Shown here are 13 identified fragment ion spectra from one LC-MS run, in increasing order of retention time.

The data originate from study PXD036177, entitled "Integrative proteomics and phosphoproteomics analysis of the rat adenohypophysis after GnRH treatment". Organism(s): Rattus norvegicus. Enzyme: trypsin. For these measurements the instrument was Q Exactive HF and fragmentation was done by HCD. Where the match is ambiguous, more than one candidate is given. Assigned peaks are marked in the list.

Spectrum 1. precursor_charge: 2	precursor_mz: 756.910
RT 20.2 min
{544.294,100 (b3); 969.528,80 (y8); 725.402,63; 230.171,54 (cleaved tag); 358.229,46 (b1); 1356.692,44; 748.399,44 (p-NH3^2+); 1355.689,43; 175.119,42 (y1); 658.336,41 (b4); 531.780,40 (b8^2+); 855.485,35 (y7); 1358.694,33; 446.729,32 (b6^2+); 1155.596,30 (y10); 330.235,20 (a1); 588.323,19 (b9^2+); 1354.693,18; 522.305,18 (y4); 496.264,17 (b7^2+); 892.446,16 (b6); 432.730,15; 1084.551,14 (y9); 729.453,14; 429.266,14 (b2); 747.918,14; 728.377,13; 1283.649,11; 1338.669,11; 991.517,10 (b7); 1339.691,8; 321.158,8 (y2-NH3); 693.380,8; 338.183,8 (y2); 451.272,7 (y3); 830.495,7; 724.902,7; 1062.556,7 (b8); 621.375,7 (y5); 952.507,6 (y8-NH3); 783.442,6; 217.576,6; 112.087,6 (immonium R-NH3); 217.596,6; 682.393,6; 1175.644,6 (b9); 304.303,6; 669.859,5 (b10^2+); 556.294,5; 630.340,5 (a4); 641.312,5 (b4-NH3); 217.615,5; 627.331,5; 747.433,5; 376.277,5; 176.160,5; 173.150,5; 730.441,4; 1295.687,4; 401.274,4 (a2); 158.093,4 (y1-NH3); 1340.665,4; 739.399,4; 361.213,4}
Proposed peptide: (tmt)-QADNPHVALYR - 99%

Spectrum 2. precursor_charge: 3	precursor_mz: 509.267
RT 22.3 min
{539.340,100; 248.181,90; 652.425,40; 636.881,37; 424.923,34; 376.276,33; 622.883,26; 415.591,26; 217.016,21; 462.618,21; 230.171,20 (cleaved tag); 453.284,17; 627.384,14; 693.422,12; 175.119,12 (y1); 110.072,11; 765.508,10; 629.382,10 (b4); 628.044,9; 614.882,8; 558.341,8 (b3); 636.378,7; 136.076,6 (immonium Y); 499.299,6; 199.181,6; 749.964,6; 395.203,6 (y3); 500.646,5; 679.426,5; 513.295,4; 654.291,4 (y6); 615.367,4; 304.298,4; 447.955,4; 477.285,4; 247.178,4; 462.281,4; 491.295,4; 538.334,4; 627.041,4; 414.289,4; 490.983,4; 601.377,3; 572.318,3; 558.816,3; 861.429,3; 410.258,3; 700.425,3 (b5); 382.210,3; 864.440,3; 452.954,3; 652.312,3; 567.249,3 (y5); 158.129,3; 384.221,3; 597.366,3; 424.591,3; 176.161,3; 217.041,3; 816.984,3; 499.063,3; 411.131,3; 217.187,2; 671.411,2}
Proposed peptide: (tmt)-LTNAAATSGDGYR - 90%

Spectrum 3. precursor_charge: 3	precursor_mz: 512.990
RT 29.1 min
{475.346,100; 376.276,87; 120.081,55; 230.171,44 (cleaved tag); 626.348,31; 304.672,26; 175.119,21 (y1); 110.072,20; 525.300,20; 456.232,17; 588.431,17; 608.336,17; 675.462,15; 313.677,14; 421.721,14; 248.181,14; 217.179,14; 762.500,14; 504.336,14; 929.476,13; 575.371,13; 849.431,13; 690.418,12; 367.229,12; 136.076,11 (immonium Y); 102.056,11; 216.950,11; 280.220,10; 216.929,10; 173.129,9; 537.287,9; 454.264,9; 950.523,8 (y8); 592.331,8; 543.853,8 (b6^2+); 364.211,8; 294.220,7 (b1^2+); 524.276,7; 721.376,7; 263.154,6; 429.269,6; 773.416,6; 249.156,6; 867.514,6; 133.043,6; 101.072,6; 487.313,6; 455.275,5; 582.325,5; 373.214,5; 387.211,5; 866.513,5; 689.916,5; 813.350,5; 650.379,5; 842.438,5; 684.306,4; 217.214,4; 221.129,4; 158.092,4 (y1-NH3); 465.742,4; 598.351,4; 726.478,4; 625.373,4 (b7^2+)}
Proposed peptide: (tmt)-K(tmt)PSTITYLR - 90%
Looks chimeric with: (tmt)-HSATFSSIVK(tmt) [z=3] - y1 376.276, b2 454.264, y2 475.346, b3 525.300, y3 588.431, b4 626.348, y4 675.462, b5 773.416

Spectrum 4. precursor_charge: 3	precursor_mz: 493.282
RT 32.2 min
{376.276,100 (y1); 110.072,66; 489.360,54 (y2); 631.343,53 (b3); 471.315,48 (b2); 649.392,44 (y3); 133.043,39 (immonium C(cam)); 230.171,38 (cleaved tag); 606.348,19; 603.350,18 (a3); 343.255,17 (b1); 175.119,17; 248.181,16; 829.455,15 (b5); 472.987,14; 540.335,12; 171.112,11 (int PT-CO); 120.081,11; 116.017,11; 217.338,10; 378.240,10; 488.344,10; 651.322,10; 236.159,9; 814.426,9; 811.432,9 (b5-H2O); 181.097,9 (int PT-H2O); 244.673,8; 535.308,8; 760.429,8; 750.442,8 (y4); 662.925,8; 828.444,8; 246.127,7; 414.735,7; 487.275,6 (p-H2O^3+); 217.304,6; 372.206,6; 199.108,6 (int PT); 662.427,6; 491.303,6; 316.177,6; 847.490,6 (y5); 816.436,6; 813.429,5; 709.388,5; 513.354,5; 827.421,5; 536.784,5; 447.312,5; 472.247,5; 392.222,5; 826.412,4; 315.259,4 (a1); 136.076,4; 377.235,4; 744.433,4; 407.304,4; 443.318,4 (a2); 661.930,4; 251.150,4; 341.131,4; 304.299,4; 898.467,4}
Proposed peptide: (tmt)-LQC(cam)PTC(cam)IK(tmt) - 99%

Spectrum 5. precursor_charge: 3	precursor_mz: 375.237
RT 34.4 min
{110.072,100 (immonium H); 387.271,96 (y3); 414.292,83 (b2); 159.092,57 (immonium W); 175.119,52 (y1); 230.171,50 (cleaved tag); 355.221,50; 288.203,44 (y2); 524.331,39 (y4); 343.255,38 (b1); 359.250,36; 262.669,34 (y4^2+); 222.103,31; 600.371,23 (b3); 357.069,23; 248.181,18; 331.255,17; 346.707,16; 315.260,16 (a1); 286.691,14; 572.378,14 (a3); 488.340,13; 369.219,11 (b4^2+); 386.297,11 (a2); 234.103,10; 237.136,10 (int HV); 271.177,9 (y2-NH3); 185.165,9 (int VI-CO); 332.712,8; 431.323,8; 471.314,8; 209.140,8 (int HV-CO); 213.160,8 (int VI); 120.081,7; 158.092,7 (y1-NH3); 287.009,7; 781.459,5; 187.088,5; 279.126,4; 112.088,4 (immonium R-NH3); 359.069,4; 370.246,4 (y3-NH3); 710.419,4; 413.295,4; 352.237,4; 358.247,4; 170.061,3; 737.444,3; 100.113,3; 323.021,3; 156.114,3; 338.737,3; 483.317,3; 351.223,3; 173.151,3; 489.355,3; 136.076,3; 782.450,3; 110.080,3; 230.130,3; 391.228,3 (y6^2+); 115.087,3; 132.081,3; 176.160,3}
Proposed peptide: (tmt)-IAWHVIR - 99%

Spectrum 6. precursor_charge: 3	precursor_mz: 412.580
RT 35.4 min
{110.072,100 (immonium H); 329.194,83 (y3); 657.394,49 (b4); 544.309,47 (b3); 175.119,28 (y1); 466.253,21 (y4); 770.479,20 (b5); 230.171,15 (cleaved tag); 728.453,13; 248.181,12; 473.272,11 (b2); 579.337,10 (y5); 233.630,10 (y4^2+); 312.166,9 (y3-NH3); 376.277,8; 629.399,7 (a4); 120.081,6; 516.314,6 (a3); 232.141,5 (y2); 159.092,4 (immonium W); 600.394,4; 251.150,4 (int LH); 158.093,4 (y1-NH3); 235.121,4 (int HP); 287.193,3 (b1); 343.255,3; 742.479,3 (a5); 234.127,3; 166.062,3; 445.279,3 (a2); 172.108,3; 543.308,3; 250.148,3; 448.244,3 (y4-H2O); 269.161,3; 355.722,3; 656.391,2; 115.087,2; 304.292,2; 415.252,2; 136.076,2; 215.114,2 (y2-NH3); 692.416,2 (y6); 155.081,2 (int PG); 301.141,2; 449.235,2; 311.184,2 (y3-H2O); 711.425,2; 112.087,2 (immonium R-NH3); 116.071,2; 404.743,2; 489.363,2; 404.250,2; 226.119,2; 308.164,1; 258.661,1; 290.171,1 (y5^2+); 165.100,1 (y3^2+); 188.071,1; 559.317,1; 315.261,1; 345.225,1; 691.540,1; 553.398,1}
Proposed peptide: (tmt)-GWALLHPGR - 99%

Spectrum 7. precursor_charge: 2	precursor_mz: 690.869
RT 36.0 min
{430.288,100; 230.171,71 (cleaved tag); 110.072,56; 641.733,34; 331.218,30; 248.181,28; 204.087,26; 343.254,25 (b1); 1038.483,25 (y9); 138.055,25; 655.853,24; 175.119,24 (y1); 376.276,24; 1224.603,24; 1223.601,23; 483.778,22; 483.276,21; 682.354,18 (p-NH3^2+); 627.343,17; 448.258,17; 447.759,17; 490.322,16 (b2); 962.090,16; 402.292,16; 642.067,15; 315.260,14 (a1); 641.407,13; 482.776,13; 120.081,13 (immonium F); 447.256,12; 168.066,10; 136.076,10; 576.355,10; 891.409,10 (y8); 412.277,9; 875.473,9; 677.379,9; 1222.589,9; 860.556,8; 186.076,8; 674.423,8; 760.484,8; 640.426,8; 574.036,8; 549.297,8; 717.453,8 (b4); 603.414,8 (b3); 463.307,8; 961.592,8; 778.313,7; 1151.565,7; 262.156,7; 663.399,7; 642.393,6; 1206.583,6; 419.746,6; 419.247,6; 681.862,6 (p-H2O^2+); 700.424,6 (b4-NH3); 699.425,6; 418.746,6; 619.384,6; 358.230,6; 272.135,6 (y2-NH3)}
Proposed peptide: (tmt)-LFLNSC(cam)GANR - 99%

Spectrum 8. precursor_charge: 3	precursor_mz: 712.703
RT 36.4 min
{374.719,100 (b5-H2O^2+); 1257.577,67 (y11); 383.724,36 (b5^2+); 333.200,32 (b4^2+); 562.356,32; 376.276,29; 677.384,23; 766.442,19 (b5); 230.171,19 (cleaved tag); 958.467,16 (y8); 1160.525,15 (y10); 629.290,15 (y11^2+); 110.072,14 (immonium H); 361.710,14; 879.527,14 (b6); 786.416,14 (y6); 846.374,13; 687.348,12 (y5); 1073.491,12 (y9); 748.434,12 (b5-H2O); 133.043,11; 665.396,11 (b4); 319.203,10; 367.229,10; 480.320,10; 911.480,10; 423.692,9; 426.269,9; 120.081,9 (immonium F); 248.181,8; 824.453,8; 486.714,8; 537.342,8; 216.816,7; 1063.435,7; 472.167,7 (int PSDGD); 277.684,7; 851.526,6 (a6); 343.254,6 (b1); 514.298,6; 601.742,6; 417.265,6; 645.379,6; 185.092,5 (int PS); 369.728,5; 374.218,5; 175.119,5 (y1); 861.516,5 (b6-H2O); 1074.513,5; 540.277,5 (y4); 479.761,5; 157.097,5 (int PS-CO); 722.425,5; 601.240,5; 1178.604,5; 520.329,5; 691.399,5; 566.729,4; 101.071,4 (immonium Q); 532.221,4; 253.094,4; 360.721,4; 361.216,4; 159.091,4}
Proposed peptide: (tmt)-IHGQTIPSDGDVFTYTR - 99%

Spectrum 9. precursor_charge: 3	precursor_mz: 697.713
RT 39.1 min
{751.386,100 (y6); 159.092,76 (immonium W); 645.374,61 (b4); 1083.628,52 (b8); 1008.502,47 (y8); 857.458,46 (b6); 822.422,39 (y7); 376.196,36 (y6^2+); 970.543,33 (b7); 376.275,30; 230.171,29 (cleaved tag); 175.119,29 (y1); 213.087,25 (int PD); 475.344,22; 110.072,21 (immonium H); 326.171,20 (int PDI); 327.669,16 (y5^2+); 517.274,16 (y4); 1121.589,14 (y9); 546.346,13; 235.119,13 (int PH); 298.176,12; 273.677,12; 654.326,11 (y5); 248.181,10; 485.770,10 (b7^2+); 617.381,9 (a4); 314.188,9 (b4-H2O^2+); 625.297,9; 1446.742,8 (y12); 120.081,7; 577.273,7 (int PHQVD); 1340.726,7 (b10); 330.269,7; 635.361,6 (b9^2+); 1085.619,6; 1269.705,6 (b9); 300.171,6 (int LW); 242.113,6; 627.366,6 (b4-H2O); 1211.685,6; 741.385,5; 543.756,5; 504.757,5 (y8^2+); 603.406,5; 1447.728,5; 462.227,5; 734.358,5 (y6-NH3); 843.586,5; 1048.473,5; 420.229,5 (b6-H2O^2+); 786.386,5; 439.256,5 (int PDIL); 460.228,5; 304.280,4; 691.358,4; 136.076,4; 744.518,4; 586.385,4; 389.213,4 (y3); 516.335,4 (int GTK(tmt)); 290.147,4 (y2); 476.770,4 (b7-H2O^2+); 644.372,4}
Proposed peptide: (ac)-SGTK(tmt)PDILWAPHQVDR - 99%

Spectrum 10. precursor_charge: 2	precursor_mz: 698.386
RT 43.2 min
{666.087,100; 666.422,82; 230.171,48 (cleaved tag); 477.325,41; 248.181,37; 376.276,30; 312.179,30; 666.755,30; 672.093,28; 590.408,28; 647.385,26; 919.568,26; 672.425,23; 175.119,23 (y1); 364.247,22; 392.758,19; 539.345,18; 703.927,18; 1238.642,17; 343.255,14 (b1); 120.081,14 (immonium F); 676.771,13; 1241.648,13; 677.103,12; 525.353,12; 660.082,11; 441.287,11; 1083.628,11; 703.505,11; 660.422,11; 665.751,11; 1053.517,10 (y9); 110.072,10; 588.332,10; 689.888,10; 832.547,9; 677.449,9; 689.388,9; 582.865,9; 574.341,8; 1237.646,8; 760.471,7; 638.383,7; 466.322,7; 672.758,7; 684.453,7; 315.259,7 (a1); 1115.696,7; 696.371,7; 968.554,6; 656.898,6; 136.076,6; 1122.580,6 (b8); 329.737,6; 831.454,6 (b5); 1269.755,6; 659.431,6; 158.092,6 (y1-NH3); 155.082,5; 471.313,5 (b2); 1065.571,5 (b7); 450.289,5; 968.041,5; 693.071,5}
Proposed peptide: (tmt)-LQC(cam)LSFSGVR - 90%

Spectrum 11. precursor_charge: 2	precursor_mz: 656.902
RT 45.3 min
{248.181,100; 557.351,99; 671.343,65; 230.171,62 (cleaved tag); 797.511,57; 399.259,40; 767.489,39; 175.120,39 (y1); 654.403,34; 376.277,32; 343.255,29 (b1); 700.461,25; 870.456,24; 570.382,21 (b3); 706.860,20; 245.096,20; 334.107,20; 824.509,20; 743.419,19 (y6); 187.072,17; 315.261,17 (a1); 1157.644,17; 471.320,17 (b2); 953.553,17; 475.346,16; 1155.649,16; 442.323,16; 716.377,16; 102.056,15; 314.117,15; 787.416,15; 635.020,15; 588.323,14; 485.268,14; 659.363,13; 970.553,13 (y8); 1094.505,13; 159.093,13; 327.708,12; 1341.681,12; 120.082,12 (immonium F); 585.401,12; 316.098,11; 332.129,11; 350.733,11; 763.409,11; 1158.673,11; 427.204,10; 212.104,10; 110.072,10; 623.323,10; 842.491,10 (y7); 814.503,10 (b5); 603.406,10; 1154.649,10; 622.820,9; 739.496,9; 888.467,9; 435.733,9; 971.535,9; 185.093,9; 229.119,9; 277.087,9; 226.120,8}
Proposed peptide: (tmt)-IQVPFPVQR - 90%
Looks chimeric with: (tmt)-GTEAAGATVVEAVPM(ox)SLPPQVK(tmt) [z=4] - y1 376.277, y2 475.346, b4 588.323, y3 603.406, y4 700.461, b6 716.377, b7 787.416, y5 797.511, b8 888.467

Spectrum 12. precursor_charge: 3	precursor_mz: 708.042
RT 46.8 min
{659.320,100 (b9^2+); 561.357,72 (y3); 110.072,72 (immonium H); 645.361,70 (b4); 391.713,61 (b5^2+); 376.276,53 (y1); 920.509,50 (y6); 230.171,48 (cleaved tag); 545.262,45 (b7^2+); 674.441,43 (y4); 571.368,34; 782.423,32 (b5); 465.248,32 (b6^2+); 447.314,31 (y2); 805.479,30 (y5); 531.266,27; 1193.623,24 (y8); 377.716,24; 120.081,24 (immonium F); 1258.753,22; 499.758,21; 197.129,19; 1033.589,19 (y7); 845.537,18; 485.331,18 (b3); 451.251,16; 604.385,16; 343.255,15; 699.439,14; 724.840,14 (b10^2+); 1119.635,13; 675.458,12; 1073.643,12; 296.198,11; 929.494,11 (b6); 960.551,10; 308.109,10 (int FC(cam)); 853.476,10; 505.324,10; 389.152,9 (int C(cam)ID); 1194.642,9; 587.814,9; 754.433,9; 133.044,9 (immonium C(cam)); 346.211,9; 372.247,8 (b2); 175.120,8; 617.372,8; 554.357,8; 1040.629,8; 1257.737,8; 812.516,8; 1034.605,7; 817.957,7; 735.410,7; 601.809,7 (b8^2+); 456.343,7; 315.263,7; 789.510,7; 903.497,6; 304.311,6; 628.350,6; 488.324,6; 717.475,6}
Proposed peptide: (tmt)-AALC(cam)HFC(cam)IDMLNAK(tmt) - 99%
Looks chimeric with: (tmt)-LLDQIVEK(tmt) [z=2] - b2 456.343, b3 571.368, y3 604.385, y4 717.475, b5 812.516, y5 845.537, b7 1040.629, y7 1073.643

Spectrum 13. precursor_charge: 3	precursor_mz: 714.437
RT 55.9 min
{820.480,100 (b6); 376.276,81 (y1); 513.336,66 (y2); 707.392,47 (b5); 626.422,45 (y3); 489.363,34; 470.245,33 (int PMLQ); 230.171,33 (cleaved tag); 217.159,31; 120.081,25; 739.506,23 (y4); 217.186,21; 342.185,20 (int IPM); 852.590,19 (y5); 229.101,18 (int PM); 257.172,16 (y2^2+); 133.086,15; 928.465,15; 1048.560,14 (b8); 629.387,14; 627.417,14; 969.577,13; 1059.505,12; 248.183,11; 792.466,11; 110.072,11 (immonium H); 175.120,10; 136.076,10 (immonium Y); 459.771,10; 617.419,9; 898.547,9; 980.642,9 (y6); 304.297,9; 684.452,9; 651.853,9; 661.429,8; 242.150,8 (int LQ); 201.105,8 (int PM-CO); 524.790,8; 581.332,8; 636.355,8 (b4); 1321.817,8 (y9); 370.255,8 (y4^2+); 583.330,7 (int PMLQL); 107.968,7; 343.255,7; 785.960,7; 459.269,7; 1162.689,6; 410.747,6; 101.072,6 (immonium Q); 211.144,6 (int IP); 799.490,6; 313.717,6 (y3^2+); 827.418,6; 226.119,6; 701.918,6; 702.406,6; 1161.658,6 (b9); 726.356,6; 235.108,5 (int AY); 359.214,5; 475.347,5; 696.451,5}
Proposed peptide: (tmt)-TAAYAIPMLQLLLHK(tmt) - 99%